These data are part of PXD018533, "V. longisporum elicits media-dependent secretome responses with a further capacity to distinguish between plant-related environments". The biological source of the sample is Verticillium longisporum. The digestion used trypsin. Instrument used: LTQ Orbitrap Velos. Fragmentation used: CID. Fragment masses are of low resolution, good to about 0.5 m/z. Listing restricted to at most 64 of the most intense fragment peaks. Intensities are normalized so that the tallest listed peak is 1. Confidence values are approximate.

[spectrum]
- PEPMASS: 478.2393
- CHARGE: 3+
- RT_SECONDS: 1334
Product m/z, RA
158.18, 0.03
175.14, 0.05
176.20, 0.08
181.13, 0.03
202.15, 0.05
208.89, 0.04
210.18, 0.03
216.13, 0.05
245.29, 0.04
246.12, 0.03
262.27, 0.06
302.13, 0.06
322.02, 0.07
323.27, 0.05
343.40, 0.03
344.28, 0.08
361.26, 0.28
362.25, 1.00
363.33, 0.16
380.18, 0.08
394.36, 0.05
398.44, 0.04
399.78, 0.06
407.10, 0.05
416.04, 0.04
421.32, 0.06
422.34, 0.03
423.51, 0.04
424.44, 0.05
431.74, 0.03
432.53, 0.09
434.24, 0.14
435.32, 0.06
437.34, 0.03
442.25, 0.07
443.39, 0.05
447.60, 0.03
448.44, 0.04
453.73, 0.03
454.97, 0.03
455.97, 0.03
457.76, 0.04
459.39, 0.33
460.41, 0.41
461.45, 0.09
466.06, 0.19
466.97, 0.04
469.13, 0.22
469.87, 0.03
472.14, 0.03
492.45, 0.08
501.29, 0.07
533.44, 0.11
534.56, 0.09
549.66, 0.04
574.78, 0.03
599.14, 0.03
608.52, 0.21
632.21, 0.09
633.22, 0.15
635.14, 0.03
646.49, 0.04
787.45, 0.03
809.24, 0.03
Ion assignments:
y1 +R: 175.14
y3 +EG: 361.26
y6 +TIA: 646.49
y9 2+ +DAV: 466.06
y14 3+: 459.39
b9: 787.45
y3-NH3 or b8 2+: 344.28
Putative peptide: GGDSGKDAVTIAEGR
Conf.: 0.90
Formula: C57H97N19O24 | Calculated mass: 1431.6954 Da | Precursor error: +0.5 ppm | Intensity explained: 17% | Backbone bonds with an ion: 5 of 14 | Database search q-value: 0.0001 | Order taken from the database: G2-K6, D7-V9, T10-A12, E13-G14